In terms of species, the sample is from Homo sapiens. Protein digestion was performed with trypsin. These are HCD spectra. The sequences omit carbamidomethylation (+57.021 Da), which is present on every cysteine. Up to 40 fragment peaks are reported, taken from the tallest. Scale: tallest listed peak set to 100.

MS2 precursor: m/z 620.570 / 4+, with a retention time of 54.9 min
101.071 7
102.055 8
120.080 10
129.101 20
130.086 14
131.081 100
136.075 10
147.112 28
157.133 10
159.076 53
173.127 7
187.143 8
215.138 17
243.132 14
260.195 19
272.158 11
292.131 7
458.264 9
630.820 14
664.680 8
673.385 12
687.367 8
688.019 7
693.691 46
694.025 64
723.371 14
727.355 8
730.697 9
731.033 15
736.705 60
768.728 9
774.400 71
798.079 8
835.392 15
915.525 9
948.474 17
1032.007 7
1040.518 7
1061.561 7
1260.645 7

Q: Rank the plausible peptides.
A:
1. SALESGRYELLSEENKENGIIK | secure, 99%

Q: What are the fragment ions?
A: 131.081: a2, 774.400: y20+++, 694.025: y18+++ iso1, 736.705: y19+++, 159.076: b2, 693.691: y18+++, 147.112: y1, 129.101: y1-H2O, 260.195: y2, 215.138: int(LE-CO), 630.820: y11++, 243.132: int(LE), 130.086: y1-NH3, 673.385: y6, 272.158: b3, 136.075: immonium Y, 458.264: y8++, 915.525: y8, 664.680: y17+++, 687.367: y12++, 798.079: y21+++, 187.143: y3++, 102.055: immonium E, 1260.645: y11

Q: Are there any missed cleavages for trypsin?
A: No cut occurred after R7 and K16, so the count is 2.

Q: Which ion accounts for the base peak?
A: m/z 131.081: a2, the first 2 residues (SA), charge 1+, minus CO.

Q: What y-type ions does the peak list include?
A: y1, y2, y3, y6, y8, y11, y12, y17, y18, y19, y20 and y21.